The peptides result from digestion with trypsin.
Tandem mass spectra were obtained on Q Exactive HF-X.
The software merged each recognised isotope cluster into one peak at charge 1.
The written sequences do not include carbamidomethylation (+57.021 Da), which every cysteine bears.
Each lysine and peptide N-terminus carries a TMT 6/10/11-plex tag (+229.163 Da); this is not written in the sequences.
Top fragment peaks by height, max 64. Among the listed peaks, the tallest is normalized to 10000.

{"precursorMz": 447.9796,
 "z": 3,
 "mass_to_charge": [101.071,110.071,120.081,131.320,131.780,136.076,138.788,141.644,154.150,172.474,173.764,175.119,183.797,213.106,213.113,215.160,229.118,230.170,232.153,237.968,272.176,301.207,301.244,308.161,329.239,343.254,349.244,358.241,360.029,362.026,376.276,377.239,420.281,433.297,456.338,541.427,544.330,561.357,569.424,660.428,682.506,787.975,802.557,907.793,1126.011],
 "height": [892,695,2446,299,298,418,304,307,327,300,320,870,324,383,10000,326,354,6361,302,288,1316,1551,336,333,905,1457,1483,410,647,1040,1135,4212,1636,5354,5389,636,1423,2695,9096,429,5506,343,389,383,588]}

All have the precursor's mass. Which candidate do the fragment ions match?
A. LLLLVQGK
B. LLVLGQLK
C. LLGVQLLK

Answer: A
A count of matched b and y ions gives 8 for A, 3 for B and 3 for C.

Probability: 99%
Marked peaks:
  101.07 imm Q
  230.17 tag ion
  343.25 b1+
  376.28 y1+
  433.30 y2+
  456.34 b2+
  541.43 a3+
  544.33 y3-NH3+
  561.36 y3+
  569.42 b3+
  660.43 y4+
  682.51 b4+